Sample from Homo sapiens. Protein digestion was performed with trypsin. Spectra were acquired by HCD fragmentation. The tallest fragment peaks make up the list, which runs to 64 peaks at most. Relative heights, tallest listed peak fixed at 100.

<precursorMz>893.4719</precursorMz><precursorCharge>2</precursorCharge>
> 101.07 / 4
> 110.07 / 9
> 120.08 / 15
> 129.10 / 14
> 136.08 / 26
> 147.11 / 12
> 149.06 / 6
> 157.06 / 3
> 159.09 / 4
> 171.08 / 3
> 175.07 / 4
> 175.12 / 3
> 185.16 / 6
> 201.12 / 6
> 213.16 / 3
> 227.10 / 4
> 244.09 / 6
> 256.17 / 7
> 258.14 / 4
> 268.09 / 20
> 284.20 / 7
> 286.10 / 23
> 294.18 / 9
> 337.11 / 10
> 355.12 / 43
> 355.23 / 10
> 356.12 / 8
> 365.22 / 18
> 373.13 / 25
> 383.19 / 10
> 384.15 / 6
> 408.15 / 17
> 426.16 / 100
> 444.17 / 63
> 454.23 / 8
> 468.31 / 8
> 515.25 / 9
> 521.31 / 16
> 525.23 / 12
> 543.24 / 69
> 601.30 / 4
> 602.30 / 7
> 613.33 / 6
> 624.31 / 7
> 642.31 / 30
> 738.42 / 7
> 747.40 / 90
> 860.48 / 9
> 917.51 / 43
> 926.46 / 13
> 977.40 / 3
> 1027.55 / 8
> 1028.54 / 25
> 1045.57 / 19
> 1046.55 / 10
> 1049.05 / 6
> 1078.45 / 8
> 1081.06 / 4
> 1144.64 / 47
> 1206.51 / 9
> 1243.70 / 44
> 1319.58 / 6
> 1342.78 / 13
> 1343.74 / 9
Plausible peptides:
1. [Acetyl]-DQSAVVVQGLPEGVAFK: high, 99%
Mods: acetylation on the N-terminus | Mass error: -0.9 ppm | Bonds covered: 13 of 16 | Source protein: General transcription factor II-I (GTF2I, P78347) | Location: 144-160 | Stretches of unproven order: D1-Q2, P11-E12, G13-V14
Assignments:
426.16 b4-H2O
747.40 y7
543.24 b5
444.17 b4
1144.64 y11
1243.70 y12
917.51 y9
355.12 b3-H2O
642.31 b6
373.13 b3
1028.54 y10-NH3
286.10 b2
268.09 b2-H2O
1045.57 y10
365.22 y3
521.31 y5
120.08 immonium F
129.10 y1-H2O
1342.78 y13
926.46 b9
525.23 b5-H2O
147.11 y1
383.19 internal PEGV
860.48 y8
294.18 y2
515.25 a5
454.23 internal PEGVA
101.07 immonium Q
601.30 internal PEGVAF
258.14 internal SAV
227.10 internal PE